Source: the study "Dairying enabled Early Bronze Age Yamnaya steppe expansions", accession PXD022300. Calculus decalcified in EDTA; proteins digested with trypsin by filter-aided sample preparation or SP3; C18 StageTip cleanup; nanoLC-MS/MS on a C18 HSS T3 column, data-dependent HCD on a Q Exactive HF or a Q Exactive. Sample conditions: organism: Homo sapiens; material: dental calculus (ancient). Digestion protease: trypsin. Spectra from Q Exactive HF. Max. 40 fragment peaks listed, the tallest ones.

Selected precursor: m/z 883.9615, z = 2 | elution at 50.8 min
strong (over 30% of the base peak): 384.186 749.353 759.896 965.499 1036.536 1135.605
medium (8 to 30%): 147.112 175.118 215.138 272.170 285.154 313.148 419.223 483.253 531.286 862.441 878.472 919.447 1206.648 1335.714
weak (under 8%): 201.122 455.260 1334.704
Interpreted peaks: 175.118 y1+, 201.122 internal TV, 272.170 y2+, 313.148 internal PSGA, 384.186 internal PSGAA, 483.253 y9++, 531.286 y5+, 759.896 y16++, 878.472 y8+, 965.499 y9+, 1036.536 y10+, 1135.605 y11+, 1206.648 y12+, 1334.704 y14+, 1335.714 y14+ isotope
Call: FTPSGAAVASFTVASTPR
Probability: 99%
Modifications: none; Molecular formula: C79H123N21O25; Error: +4.8 ppm; Intensity explained: 79%; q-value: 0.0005